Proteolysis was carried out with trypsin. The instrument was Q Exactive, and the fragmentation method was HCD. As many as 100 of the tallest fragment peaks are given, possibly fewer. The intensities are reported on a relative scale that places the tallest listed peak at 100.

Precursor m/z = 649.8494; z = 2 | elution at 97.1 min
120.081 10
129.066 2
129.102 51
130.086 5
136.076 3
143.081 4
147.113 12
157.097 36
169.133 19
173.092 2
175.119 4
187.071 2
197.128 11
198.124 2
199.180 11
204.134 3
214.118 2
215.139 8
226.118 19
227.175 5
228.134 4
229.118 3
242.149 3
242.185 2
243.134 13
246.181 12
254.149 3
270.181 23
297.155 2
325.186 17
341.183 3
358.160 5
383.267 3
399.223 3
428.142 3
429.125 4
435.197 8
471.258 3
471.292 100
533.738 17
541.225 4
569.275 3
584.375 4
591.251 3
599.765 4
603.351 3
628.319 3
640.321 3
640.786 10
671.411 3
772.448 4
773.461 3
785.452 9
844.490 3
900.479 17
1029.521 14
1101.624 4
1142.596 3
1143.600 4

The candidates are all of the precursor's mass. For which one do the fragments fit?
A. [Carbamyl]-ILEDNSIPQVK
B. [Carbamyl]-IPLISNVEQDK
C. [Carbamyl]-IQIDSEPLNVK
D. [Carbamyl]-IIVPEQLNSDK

Option A, [Carbamyl]-ILEDNSIPQVK.

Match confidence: 0.90
Fragment matches: 129.102 a1; 130.086 y1-NH3; 147.113 y1; 157.097 b1; 198.124 PQ-CO internal; 215.139 LE-CO internal; 226.118 PQ internal; 228.134 QV internal; 242.185 a2; 243.134 LE internal; 246.181 y2; 270.181 b2; 325.186 PQV internal; 358.160 LED internal; 399.223 b3; 471.292 y4; 584.375 y5; 671.411 y6; 785.452 y7; 900.479 y8; 1029.521 y9; 1142.596 y10; 1143.600 y10 isotope